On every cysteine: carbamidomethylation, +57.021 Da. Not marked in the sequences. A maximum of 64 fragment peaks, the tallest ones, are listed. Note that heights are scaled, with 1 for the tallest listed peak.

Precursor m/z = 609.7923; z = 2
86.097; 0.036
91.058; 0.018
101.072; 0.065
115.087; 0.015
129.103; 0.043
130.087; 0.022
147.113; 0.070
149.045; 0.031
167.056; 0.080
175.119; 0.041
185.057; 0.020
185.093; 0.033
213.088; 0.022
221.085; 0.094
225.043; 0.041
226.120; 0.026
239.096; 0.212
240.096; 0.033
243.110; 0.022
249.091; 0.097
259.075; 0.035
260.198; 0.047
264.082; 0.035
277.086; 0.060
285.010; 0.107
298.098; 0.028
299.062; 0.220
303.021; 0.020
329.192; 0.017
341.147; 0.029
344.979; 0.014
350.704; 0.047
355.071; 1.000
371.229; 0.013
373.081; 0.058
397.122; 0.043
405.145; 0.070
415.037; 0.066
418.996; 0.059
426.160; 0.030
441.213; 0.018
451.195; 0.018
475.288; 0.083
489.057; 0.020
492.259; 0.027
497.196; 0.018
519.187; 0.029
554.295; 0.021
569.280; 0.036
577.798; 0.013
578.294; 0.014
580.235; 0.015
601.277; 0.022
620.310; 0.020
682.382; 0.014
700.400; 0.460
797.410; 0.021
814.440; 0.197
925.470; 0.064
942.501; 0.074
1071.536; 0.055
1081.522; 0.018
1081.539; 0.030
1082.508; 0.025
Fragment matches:
  147.113 y1
  260.198 y2
  475.288 y4
  700.400 y6
  350.704 y6++
  814.440 y7
  942.501 y8
  1071.536 y9
  277.086 b2
  405.145 b3
  519.187 b4
  129.103 y1-H2O
  130.087 y1-NH3
  371.229 y3-NH3
  682.382 y6-H2O
  797.410 y7-NH3
  925.470 y8-NH3
  213.088 b2-CH4SO
  259.075 b2-H2O
  341.147 b3-CH4SO
  249.091 a2
  577.798 precursor-CH4SO++
  601.277 precursor-NH3++
  441.213 int PQSQ
  554.295 int PQSQL
  86.097 imm(L/I)
  101.072 imm(Q)
First choice: M[Oxidation]EQNPQSQLK
Confidence: 99%
Precursor mass error: -0.8 ppm
Cleavages seen: 7 of 9
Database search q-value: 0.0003
Taxon: Enterobacter cloacae
Residues the ladder does not order: P5-Q6, S7-Q8

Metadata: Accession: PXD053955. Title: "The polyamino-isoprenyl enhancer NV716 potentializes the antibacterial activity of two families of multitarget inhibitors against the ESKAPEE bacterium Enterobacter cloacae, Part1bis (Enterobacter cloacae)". Species of origin: Enterobacter cloacae. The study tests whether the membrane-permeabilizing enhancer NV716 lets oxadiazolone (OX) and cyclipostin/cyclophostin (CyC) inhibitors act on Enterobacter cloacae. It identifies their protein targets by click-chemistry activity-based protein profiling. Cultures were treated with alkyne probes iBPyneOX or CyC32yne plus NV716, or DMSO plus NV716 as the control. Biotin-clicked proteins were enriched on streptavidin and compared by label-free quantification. Cleavage enzyme: trypsin. The spectra were recorded on Q Exactive Plus. The software merged each recognised isotope cluster into one peak at charge 1.